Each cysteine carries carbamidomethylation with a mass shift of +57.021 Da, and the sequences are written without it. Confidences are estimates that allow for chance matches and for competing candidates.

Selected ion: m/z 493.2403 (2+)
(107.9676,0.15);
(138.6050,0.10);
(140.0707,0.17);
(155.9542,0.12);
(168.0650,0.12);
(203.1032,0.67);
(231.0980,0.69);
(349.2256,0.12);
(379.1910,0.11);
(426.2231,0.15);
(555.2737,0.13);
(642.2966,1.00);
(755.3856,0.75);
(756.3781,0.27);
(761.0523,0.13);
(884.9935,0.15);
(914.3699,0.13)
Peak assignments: [(426.2231, "y3"), (555.2737, "y4"), (642.2966, "y5"), (755.3856, "y6"), (231.0980, "b2"), (203.1032, "a2")]
Leading candidate: TEISEMNR[Label:13C(6)] - 99%
Mods: a heavy SILAC label on R8
Calculated monoisotopic mass: 984.4642 Da
Error: +1.9 ppm
Bonds covered: 4 of 7
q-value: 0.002
Observed mass: 984.466 Da
Order not fixed by the main ion series: T1-E2, M6-R8

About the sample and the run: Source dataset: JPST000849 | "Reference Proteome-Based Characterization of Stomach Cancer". The sample was taken from Homo sapiens. Sample details: strain: SNU-5; material: cells; health: stomach cancer; fraction: fraction 7. The sample was digested using trypsin. Spectra from Q Exactive, fragmentation method HCD.